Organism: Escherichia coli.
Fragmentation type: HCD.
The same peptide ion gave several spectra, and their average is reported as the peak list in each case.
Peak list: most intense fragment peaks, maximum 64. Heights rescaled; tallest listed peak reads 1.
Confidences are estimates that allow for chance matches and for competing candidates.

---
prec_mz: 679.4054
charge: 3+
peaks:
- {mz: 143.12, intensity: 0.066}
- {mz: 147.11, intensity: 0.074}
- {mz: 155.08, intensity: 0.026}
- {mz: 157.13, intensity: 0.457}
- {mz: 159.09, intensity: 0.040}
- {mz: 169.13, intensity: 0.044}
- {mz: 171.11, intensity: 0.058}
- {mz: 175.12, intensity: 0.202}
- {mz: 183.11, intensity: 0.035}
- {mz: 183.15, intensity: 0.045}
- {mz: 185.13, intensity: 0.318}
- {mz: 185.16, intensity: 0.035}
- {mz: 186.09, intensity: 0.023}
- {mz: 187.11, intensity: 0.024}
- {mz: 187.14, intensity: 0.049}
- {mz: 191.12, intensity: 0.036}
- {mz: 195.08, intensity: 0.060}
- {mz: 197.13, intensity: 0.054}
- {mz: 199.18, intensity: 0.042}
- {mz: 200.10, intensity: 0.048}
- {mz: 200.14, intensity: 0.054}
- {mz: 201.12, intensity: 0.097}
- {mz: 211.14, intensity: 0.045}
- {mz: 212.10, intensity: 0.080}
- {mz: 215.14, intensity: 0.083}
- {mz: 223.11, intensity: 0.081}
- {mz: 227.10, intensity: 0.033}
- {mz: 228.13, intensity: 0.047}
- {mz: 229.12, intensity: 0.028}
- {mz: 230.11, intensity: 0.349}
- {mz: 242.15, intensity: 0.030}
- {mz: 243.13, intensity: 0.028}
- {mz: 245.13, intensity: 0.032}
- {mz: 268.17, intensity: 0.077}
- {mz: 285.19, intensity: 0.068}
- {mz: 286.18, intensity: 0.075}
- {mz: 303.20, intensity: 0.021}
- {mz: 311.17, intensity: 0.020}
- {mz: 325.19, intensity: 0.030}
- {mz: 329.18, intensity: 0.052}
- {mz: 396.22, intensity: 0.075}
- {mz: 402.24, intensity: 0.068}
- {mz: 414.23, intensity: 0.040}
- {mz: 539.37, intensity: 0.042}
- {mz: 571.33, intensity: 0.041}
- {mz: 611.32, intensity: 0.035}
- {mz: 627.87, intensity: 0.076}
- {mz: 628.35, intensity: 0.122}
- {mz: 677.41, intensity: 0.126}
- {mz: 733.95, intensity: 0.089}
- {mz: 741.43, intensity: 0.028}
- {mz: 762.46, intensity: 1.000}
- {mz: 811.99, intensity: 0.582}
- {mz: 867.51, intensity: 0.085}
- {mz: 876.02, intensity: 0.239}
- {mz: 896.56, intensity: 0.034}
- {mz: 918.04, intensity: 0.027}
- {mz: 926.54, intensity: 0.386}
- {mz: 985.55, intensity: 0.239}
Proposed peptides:
  ALTQVGLVLRPFLPEQVR, probability 99%
Modified residues: none | Chemical formula: C94H158N26O24 | Share of listed intensity explained: 83% | Protein: Glycolate oxidase iron-sulfur subunit (glcF, P52074) | Position in protein: 131-148 | Residues the ladder does not order: A1-L2, P11-F12, L13-E15, Q16-V17
Fragment ions:
m/z 762.46: y13^2+
m/z 811.99: y14^2+
m/z 157.13: a2
m/z 926.54: y16^2+
m/z 230.11: int TQ
m/z 185.13: b2
m/z 876.02: y15^2+
m/z 985.55: y8
m/z 175.12: y1
m/z 677.41: y11^2+
m/z 733.95: y12^2+
m/z 867.51: y15-NH3^2+
m/z 215.14: int LT
m/z 212.10: int TQ-H2O
m/z 268.17: b3-H2O
m/z 627.87: y10^2+
m/z 396.22: b4-H2O
m/z 286.18: b3
m/z 402.24: y3
m/z 143.12: int GL-CO
m/z 171.11: int GL
m/z 200.14: int QV-CO
m/z 197.13: int LT-H2O
m/z 329.18: int TQV
m/z 187.14: int LT-CO
m/z 228.13: int QV
m/z 211.14: int LP
m/z 183.15: int LP-CO
m/z 571.33: y9^2+
m/z 414.23: b4
m/z 611.32: y5-NH3
m/z 227.10: int PE
m/z 245.13: int PF
m/z 741.43: y6
m/z 918.04: y16-NH3^2+
m/z 311.17: int TQV-H2O